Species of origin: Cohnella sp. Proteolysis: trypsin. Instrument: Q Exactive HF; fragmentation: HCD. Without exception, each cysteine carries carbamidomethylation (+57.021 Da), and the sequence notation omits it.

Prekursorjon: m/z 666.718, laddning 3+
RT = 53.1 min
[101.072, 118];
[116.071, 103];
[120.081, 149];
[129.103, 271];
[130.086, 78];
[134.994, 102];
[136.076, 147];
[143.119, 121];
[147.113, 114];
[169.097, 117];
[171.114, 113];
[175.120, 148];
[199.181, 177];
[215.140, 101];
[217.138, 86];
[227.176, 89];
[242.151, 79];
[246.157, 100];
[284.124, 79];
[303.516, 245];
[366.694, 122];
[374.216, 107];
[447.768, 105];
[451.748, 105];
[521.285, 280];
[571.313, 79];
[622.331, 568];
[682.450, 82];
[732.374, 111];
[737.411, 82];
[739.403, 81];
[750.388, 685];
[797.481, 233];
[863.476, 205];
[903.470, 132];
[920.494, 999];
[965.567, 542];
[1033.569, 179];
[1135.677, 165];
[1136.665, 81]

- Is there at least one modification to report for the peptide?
  None.

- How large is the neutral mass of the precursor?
  1997.132 Da, found by subtracting 1.00728 from the m/z and multiplying the difference by 3.

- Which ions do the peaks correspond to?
  175.12 -> y1+; 246.16 -> y2+; 374.22 -> y3+; 521.29 -> y4+; 622.33 -> y5+; 750.39 -> y6+; 863.48 -> y7+; 920.49 -> y8+; 1033.57 -> y9+; 227.18 -> b2+; 682.45 -> b6+; 797.48 -> b7+; 447.77 -> b8++; 965.57 -> b9+; 1135.68 -> b11+; 732.37 -> y6-H2O+; 366.69 -> y6-H2O++; 903.47 -> y8-NH3+; 451.75 -> y8-H2O++; 199.18 -> a2+; 143.12 -> IG-CO internal; 169.10 -> PA internal; 171.11 -> IG internal; 242.15 -> LQ internal; 284.12 -> DPA internal; 101.07 -> Q immonium; 120.08 -> F immonium

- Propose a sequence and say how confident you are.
  IIKEVVDPAIGLQTFQAR - firm

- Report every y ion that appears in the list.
  y1, y2, y3, y4, y5, y6, y7, y8 and y9.

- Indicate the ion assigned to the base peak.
  That peak, m/z 920.494, is y8+: the last 8 residues (GLQTFQAR), charge 1+.

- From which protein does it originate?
  Succinate--CoA ligase [ADP-forming] subunit beta (sucC, A0ABT6THP0, Cohnella hashimotonis), residues 144 to 161.

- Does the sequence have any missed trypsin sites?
  1 left uncut: after K3.